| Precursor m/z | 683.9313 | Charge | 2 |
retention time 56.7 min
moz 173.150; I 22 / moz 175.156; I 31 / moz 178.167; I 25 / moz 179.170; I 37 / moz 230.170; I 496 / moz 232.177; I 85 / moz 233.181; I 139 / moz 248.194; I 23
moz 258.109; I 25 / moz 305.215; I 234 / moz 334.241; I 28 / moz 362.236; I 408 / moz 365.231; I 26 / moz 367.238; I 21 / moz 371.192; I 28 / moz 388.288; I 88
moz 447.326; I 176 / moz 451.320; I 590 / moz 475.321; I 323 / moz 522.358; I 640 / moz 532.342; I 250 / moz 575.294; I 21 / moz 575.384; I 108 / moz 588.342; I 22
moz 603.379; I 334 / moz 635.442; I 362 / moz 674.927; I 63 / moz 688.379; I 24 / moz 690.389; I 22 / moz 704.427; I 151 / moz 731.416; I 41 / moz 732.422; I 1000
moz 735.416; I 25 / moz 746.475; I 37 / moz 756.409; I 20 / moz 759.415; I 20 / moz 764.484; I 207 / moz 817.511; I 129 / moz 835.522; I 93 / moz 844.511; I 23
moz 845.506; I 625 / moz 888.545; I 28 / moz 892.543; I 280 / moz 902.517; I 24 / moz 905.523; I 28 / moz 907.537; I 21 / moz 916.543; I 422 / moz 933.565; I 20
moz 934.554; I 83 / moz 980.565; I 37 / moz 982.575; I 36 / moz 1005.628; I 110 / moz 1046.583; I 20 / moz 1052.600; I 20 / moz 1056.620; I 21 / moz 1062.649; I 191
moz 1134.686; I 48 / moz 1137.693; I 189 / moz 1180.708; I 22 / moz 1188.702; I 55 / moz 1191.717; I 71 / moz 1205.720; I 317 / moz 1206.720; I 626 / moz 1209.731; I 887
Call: [TMTpro]-GLGAEIAK[TMTpro]
Confidence in the match: very strong, 99%
Next best: none
Mods: a TMTpro tag on the N-terminus and a TMTpro tag on K8; Intensity explained: 63%; Protein: SUMO-activating enzyme subunit 1 (SAE1, Q9UBE0); Observed mass: 1365.848 Da; Order not fixed by the main ion series: none
Fragment assignments: 258.109 (int GAE) | 305.215 (tag ion) | 334.241 (a1+) | 362.236 (b1+) | 371.192 (int LGAE) | 447.326 (a2+) | 451.320 (y1+) | 475.321 (b2+) | 522.358 (y2+) | 532.342 (b3+) | 575.384 (a4+) | 603.379 (b4+) | 635.442 (y3+) | 674.927 (precursor-H2O++) | 704.427 (a5+) | 732.422 (b5+) | 746.475 (y4-H2O+) | 764.484 (y4+) | 817.511 (y5-H2O+) | 835.522 (y5+) | 845.506 (b6+) | 888.545 (a7+) | 892.543 (y6+) | 916.543 (b7+) | 1005.628 (y7+)

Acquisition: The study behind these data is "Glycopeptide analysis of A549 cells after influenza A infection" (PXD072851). Proteins were cut into peptides with trypsin. Fragmentation by HCD.